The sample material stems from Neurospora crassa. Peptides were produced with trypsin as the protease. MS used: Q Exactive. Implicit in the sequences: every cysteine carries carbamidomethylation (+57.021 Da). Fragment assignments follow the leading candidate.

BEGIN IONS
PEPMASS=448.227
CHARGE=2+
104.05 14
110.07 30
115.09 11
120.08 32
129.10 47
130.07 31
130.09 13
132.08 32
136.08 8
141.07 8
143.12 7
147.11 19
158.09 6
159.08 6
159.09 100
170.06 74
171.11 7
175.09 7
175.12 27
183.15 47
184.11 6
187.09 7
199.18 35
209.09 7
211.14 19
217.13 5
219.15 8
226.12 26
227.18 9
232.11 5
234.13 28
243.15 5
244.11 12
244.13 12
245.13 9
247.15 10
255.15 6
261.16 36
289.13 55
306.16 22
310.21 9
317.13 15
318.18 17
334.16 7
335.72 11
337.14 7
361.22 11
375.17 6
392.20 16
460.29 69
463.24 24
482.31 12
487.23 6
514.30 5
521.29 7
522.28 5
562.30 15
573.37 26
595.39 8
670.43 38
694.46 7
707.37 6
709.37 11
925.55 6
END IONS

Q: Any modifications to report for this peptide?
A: No.

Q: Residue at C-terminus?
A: Lysine, K.

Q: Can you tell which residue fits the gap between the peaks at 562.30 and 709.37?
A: The two peaks differ by 147.07; this matches phenylalanine (F), residue mass 147.07.

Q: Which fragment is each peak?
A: 104.05 -> Imm-M, 120.08 -> Imm-F, 129.10 -> y1-H2O, 130.09 -> y1-NH3, 147.11 -> y1, 159.09 -> Imm-W, 243.15 -> y2-H2O, 261.16 -> y2, 306.16 -> a2, 317.13 -> internal AMN, 318.18 -> internal FVA, 334.16 -> b2, 375.17 -> y3-NH3, 392.20 -> y3, 463.24 -> y4, 562.30 -> y5, 709.37 -> y6

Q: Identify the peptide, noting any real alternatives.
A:
1. WFVAMNK	very high

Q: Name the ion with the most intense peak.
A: The ion observed at m/z 159.09 is Imm-W. It represents the immonium ion of tryptophan.

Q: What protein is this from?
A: 1-(5-phosphoribosyl)-5-[(5-phosphoribosylamino)methylideneamino] imidazole-4-carboxamide isomerase (his-7, Q7RXQ8), residues 146 to 152.

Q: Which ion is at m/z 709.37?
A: For m/z 709.37, the assignment is y6: the last 6 residues (FVAMNK), charge 1+.